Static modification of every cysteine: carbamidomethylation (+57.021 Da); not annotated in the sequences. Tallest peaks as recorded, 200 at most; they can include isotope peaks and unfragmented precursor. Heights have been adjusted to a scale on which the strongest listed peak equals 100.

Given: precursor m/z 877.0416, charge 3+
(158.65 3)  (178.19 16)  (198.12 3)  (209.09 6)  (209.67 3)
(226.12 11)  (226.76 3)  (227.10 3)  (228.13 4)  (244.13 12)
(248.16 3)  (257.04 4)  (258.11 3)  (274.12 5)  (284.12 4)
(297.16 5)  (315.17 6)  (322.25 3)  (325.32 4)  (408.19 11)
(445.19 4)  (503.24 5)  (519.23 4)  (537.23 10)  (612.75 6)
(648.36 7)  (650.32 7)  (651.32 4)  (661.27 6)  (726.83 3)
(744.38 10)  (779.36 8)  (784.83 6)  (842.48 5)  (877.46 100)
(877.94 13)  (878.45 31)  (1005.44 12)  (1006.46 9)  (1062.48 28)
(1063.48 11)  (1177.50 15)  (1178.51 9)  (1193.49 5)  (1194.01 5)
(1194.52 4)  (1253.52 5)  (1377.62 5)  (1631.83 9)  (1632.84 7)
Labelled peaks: 248.16 y2 +TK | 408.19 y3 +C | 537.23 y4 +E | 650.32 y5 +I | 779.36 y6 +E | 1005.44 y8 +PE | 503.24 y8 2+ | 1062.48 y9 +G | 1177.50 y10 +D | 1377.62 y12 +SL | 1193.49 y21 2+ | 244.13 b2 +DK | 315.17 b3 +A | 726.83 b13 2+ | 519.23 y4-H2O | 226.12 b2-H2O | 227.10 b2-NH3 | 297.16 b3-H2O | 661.27 b12-H2O 2+ | 284.12 int. GPE | 651.32 y5 isotope | 1063.48 y9 isotope | 1178.51 y10 isotope
Proposed sequence: DKATFGCHDGYSLDGPEEIECTK, very strong
Mods: only the fixed ones | Formula: C110H165N29O42S2 | Error: -3.0 ppm | Backbone bonds with an ion: 11 of 22 | Species: Homo sapiens | Neutral mass: 2628.103 Da | Residues the ladder does not order: D1-K2, T4-Y11, S12-L13, P16-E17, T22-K23

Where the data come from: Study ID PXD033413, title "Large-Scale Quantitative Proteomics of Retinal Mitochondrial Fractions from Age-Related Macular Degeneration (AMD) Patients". The biological source of the sample is Homo sapiens. Sample details: material: retinal pigment epithelium, organelle-enriched fraction; clinical group: no AMD (Minnesota Grading System stage 1). Digestion protease: trypsin. MS/MS acquired on Orbitrap Fusion Lumos.